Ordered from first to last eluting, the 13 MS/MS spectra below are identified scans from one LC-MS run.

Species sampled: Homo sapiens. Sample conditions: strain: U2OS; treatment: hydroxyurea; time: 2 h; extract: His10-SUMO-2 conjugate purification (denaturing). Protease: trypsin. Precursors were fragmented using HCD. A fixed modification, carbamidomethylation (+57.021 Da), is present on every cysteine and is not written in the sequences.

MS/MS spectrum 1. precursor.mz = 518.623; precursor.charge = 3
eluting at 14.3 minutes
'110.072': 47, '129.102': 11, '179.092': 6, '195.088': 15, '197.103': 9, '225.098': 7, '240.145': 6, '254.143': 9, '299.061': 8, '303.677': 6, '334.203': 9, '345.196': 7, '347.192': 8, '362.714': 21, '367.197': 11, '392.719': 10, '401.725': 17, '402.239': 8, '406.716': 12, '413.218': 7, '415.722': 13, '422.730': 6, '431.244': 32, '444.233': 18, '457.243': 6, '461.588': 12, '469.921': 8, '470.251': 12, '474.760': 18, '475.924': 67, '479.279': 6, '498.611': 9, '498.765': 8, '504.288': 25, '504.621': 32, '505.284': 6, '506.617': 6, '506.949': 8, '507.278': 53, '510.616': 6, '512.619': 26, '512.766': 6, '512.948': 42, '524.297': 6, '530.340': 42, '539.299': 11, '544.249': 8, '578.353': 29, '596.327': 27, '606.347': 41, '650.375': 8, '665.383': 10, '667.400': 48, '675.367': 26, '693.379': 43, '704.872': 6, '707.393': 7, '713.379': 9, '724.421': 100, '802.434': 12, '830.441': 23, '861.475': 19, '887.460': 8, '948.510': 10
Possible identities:
  (carb)-LRGHVSHGHGRIGK (0.90)
Peak identities:
110.07,imm(H)
129.10,a1+
195.09,int GH
197.10,int SH-CO
225.10,int SH
254.14,b4++
303.68,b5++
334.20,y6++
347.19,b6++
362.71,y7++
406.72,b7-H2O++
415.72,b7++
422.73,y8-NH3++
431.24,y8++
444.23,b8++
474.76,y9++
507.28,b4+
512.62,precursor-H2O+++
512.77,b9++
512.95,precursor-NH3+++
524.30,y10++
530.34,y5+
578.35,a5+
606.35,b5+
650.38,y6-NH3+
665.38,a6+
667.40,y6+
675.37,b6-H2O+
693.38,b6+
707.39,y7-NH3+
724.42,y7+
830.44,b7+
861.48,y8+
887.46,b8+
948.51,y9+

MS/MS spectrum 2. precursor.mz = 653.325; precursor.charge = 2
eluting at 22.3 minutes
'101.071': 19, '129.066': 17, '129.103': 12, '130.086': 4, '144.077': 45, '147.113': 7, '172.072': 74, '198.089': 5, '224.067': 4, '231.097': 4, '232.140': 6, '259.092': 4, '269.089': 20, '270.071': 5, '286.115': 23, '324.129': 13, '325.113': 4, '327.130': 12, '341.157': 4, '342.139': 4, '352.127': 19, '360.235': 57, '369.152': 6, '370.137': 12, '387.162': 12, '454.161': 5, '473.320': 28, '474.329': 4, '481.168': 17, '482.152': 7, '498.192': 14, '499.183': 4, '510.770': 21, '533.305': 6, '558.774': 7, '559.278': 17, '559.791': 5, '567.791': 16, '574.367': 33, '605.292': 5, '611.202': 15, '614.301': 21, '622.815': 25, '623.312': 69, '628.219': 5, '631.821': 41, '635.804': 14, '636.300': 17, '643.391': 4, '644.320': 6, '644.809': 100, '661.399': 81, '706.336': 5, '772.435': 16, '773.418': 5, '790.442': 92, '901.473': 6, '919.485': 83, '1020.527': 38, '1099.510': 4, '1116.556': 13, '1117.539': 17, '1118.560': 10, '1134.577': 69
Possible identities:
  (carb)-QNTEESTIGRK (0.99)
Peak identities:
101.07,imm(Q)
129.10,y1-H2O+
130.09,y1-NH3+
144.08,a1+
147.11,y1+
172.07,b1+
231.10,int TE
259.09,int EE
269.09,b2-NH3+
286.12,b2+
360.24,y3+
369.15,b3-H2O+
370.14,b3-NH3+
387.16,b3+
473.32,y4+
498.19,b4-H2O+
499.18,b4-NH3+
510.77,y9++
559.28,y10-NH3++
567.79,y10++
574.37,y5+
628.22,b5-NH3+
643.39,y6-H2O+
644.32,precursor-H2O++
644.81,precursor-NH3++
661.40,y6+
772.44,y7-H2O+
773.42,y7-NH3+
790.44,y7+
901.47,y8-H2O+
919.49,y8+
1020.53,y9+
1116.56,y10-H2O+
1117.54,y10-NH3+
1134.58,y10+

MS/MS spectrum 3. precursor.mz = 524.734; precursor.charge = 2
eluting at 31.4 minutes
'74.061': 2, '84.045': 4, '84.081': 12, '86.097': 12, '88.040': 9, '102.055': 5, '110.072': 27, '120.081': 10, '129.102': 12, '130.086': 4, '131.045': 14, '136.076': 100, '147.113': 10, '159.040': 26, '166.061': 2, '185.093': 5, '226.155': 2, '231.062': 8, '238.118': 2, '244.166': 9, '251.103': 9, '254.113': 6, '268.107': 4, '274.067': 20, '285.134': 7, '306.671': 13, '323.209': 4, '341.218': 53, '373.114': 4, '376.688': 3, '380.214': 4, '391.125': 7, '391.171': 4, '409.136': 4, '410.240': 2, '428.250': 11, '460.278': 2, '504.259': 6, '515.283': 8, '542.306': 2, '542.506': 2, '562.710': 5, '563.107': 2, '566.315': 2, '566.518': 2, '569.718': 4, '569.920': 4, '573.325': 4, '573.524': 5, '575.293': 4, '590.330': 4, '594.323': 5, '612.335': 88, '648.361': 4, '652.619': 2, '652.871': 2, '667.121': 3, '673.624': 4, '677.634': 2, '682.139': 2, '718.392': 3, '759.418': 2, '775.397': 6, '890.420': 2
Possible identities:
  (carb)-DDYPSSPPK (0.99)
Peak identities:
84.08,imm(K-NH3)
88.04,imm(D)
129.10,y1-H2O+
130.09,y1-NH3+
131.05,a1+
136.08,imm(Y)
147.11,y1+
159.04,b1+
185.09,int PS
226.16,y2-H2O+
244.17,y2+
274.07,b2+
306.67,y6++
323.21,y3-H2O+
341.22,y3+
409.14,a3+
410.24,y4-H2O+
428.25,y4+
515.28,y5+
594.32,y6-H2O+
612.34,y6+
775.40,y7+
890.42,y8+

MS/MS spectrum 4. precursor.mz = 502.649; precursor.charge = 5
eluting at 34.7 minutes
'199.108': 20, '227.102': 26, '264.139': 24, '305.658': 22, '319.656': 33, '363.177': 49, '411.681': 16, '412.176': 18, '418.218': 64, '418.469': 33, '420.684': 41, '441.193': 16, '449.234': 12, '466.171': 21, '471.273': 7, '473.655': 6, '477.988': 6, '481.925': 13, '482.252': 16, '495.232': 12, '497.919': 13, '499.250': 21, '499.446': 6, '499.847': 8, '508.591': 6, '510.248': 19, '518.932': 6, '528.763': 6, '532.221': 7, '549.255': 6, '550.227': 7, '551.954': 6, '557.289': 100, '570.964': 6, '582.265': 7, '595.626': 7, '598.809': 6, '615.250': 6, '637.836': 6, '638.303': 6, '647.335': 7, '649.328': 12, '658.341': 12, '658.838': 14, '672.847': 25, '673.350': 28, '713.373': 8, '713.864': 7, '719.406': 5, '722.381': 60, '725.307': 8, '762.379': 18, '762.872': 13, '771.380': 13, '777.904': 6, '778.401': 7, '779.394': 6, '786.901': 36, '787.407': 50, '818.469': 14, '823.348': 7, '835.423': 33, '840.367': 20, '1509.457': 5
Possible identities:
  PQHFQSDPEVASLPRRDGDTEK (0.90)
Peak identities:
199.11,int PE-CO
227.10,int PE
319.66,b5++
363.18,b3+
411.68,b7-H2O++
412.18,b7-NH3++
420.68,b7++
481.93,y13+++
482.25,a4+
499.25,precursor-NH3^5
499.45,precursor-NH3^5 13C
510.25,b4+
528.76,y9-NH3++
532.22,y5-NH3+
549.26,y5+
557.29,y15+++
595.63,y16+++
638.30,b5+
672.85,y12++
673.35,y12++ 13C
713.37,y13-H2O++
713.86,y13-NH3++
722.38,y13++
777.90,y14-H2O++
778.40,y14-NH3++
786.90,y14++
787.41,y14++ 13C
823.35,b7-NH3+
835.42,y15++
840.37,b7+

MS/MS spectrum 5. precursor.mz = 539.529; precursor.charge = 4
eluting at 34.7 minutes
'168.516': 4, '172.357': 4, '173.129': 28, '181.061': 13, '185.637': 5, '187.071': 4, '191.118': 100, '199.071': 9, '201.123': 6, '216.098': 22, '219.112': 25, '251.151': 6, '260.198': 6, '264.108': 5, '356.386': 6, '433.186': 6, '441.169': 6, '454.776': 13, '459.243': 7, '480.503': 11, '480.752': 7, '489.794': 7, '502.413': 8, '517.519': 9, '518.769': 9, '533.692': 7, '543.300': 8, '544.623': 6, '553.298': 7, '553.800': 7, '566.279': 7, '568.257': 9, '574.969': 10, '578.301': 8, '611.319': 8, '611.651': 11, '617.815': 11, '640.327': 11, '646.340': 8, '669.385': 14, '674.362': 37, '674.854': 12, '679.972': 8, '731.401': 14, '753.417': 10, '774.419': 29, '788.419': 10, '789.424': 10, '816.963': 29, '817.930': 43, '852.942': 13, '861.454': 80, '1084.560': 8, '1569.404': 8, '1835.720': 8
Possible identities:
  AFSQSSSLIEHQRIHTGEK (0.90)
Peak identities:
173.13,int SL-CO
187.07,int GE
191.12,a2+
201.12,int SL
216.10,int SQ
219.11,b2+
251.15,int IH
553.30,y9++
553.80,y9++ 13C
617.82,y10++
646.34,y17+++
674.36,y11++
774.42,y13++
817.93,y14++
852.94,b15-NH3++
861.45,b15++

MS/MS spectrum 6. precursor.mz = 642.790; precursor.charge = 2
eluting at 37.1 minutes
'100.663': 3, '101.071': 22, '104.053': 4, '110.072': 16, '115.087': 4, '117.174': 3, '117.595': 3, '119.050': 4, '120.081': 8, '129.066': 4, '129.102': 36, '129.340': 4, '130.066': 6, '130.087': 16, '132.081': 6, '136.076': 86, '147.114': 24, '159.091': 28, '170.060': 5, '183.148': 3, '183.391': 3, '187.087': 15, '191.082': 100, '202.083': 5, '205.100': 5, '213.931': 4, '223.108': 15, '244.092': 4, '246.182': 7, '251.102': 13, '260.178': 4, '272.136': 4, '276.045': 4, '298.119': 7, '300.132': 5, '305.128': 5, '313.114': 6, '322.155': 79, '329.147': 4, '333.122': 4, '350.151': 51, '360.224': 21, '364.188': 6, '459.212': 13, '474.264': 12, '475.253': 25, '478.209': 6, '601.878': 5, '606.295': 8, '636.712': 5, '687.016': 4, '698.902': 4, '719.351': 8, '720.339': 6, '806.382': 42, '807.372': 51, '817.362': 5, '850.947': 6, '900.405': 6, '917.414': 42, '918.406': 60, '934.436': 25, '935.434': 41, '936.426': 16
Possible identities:
  YWQSNMN(deam)NVK (0.95)
Peak identities:
101.07,imm(Q)
104.05,imm(M)
129.10,y1-H2O+
130.09,y1-NH3+
136.08,imm(Y)
147.11,y1+
159.09,imm(W)
202.08,int SN
246.18,y2+
322.16,a2+
329.15,int N(deam)NV
333.12,int SNM
350.15,b2+
360.22,y3+
459.21,y8-H2O++
475.25,y4+
478.21,b3+
606.30,y5+
720.34,y6+
807.37,y7+
917.41,y8-H2O+
918.41,y8-NH3+
935.43,y8+

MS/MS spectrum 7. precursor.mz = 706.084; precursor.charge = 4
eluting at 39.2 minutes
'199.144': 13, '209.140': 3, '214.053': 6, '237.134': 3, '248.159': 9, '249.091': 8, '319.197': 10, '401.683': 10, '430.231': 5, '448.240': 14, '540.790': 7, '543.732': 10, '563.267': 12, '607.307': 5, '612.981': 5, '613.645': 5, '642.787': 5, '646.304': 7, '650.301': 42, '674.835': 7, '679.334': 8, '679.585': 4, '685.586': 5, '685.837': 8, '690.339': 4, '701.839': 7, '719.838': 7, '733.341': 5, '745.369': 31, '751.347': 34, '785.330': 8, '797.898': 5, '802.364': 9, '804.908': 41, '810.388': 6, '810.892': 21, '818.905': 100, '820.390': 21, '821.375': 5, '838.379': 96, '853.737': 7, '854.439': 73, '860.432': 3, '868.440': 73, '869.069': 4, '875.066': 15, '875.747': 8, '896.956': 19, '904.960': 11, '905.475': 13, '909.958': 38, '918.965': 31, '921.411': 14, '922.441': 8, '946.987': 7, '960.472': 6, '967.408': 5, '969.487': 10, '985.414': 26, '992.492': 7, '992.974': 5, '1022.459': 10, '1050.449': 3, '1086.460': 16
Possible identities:
  VVTNARSPGARCYGFVTM(ox)STSDEATK (0.90)
Peak identities:
199.14,b2+
248.16,y2+
249.09,int TM(ox)
319.20,y3+
430.23,y4-H2O+
448.24,y4+
543.73,y10++
563.27,y5+
612.98,b17+++
650.30,y6+
733.34,y7-H2O+
745.37,b14++
751.35,y7+
810.39,b15-NH3++
818.91,b15++
838.38,y8+
868.44,b16++
875.07,y24+++
909.96,b17-H2O++
918.97,b17++
921.41,y9-CH4SO+
967.41,y9-H2O+
985.41,y9+
1022.46,y10-CH4SO+
1086.46,y10+

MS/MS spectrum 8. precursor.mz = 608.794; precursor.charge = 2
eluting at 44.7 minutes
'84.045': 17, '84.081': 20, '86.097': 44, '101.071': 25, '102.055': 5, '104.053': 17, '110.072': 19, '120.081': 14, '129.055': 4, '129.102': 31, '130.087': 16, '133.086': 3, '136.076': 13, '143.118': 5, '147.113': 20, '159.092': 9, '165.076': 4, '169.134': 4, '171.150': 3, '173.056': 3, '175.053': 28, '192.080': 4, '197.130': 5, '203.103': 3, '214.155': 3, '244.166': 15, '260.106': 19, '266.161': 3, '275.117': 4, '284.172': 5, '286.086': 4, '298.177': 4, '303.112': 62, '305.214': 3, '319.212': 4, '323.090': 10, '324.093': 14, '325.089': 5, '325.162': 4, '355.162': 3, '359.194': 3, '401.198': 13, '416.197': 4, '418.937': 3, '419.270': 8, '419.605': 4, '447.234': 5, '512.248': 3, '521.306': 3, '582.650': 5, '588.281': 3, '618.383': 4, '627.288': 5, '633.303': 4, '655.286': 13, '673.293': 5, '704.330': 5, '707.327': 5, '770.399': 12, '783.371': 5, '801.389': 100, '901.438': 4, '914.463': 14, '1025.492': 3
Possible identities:
  (carb)-MQLPAGEYHK (0.99)
Peak identities:
84.05,imm(E-H2O)
84.08,imm(K-NH3)
86.10,imm(L/I)
101.07,imm(Q)
102.06,imm(E)
104.05,imm(M)
110.07,imm(H)
129.10,y1-H2O+
130.09,y1-NH3+
136.08,imm(Y)
147.11,y1+
175.05,b1+
266.16,y2-H2O+
275.12,a2+
284.17,y2+
286.09,b2-NH3+
303.11,b2+
355.16,int PAGE
401.20,y7++
416.20,b3+
447.23,y3+
633.30,y5+
655.29,int PAGEYH
704.33,y6+
783.37,y7-H2O+
801.39,y7+

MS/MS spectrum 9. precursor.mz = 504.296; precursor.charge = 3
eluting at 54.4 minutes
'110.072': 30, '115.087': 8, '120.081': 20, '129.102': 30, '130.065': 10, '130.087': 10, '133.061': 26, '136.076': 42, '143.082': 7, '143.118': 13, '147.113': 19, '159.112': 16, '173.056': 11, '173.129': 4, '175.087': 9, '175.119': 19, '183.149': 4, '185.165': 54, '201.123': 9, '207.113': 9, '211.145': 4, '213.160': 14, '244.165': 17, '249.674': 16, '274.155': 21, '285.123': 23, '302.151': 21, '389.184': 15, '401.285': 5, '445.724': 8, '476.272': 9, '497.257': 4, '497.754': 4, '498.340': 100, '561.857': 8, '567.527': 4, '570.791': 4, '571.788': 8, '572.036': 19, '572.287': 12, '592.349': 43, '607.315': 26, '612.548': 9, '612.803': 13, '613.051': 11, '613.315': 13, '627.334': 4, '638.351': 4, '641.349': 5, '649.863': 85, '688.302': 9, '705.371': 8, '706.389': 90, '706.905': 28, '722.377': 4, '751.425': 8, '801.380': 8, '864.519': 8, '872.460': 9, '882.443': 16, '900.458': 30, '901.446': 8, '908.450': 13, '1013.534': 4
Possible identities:
  VLDARGSNSLPLLR (0.90)
Peak identities:
175.12,y1+
185.17,a2+
213.16,b2+
249.67,y4++
401.29,y3+
498.34,y4+
592.35,y11++
641.35,y12-NH3++
649.86,y12++
872.46,a9+
882.44,b9-H2O+
900.46,b9+
1013.53,b10+

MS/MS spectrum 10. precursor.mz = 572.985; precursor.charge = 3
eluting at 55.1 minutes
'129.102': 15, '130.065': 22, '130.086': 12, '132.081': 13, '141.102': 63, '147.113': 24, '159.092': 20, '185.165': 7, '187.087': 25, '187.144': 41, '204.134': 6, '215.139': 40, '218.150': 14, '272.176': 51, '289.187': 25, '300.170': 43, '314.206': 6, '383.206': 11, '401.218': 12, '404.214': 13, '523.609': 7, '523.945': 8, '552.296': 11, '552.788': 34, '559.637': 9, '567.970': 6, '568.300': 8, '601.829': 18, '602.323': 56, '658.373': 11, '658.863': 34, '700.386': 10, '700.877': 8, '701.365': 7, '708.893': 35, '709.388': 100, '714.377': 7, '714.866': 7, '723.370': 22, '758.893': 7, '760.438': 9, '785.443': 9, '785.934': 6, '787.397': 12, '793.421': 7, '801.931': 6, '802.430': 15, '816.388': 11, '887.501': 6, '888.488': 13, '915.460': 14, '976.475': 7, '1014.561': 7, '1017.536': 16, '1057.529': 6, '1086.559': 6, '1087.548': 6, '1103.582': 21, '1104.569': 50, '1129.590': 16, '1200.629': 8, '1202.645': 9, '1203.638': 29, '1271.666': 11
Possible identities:
  LWTLVSEQTRVN(deam)AAK (0.98)
Peak identities:
129.10,y1-H2O+
130.09,y1-NH3+
147.11,y1+
159.09,imm(W)
187.14,int TL-CO
215.14,int TL
218.15,y2+
272.18,a2+
289.19,y3+
300.17,b2+
314.21,int TLV
383.21,b3-H2O+
401.22,b3+
404.21,y4+
552.79,y10++
602.32,y11++
658.86,y12++
700.39,y13-H2O++
700.88,y13-NH3++
709.39,y13++
760.44,y7+
793.42,y14-H2O++
802.43,y14++
888.49,y8+
1017.54,y9+
1086.56,y10-H2O+
1087.55,y10-NH3+
1104.57,y10+
1203.64,y11+

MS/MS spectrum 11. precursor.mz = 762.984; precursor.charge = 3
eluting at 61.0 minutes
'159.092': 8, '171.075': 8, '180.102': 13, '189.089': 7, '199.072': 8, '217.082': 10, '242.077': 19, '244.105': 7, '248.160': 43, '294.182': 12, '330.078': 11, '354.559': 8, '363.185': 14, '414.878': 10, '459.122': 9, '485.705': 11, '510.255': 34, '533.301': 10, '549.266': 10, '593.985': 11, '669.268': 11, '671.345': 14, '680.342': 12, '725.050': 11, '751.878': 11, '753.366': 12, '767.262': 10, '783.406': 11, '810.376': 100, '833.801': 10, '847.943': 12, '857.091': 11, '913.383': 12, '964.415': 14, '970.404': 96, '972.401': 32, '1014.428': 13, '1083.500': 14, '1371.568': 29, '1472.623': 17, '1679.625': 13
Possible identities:
  (carb)-SETTSEHTCQLCGGWFDTK (0.99)
Peak identities:
159.09,imm(W)
199.07,int SE-H2O
217.08,int SE
242.08,b2-H2O+
244.11,int GW
248.16,y2+
363.19,y3+
485.71,y8++
510.26,y4+
753.37,y6+
810.38,y7+
913.38,y15++
970.40,y8+
1014.43,y17++
1083.50,y9+
1371.57,y11+
1472.62,y12+

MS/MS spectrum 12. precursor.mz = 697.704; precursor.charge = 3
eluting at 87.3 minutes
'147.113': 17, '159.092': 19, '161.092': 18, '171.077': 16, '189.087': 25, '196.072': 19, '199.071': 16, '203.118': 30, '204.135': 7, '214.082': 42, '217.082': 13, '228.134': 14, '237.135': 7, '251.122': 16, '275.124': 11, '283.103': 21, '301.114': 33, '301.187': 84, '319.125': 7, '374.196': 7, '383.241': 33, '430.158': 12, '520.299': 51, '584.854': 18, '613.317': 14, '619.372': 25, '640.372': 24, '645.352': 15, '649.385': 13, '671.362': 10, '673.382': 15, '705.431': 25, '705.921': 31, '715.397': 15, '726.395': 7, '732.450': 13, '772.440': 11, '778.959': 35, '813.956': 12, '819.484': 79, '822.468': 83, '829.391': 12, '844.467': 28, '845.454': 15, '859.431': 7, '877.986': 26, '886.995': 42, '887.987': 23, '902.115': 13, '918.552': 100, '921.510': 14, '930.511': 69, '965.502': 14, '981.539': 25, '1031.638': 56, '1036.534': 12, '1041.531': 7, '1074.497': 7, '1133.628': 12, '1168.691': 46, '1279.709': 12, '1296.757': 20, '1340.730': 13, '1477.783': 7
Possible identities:
  (carb)-STSESFIQHIVSLVHHVK (0.99)
Peak identities:
147.11,y1+
161.09,int TS-CO
171.08,int TS-H2O
189.09,int TS
199.07,int SE-H2O
214.08,b2-H2O+
217.08,int SE
237.14,int VH
275.12,int HH
301.11,b3-H2O+
319.13,b3+
374.20,int VHH
383.24,y3+
430.16,b4-H2O+
520.30,y4+
584.85,y10++
619.37,y5+
640.37,y11-NH3++
705.43,y12++
732.45,y6+
778.96,y13++
813.96,y14-NH3++
819.48,y7+
822.47,y14++
877.99,y15-H2O++
887.00,y15++
918.55,y8+
921.51,y16-H2O++
930.51,y16++
1031.64,y9+
1168.69,y10+
1296.76,y11+

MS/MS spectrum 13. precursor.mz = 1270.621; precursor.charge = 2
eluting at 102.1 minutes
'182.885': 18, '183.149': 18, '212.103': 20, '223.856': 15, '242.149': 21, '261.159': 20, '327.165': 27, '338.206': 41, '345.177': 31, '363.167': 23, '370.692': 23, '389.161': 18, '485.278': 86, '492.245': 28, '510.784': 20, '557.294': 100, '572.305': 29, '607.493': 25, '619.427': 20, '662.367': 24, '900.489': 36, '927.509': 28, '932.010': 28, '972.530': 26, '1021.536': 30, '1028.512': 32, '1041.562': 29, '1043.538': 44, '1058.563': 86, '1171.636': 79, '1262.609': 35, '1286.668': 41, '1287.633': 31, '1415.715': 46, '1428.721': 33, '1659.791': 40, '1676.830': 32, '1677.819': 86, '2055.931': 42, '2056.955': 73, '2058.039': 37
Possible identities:
  (pyro)-QLLFSEYNFEDLSASFRSLYK (0.90)
Peak identities:
338.21,b3+
485.28,b4+
572.31,b5+
900.49,y7+
1058.56,y9+
1171.64,y10+
1286.67,y11+
1415.72,y12+
1659.79,y14-NH3+
1676.83,y14+
2055.93,y17+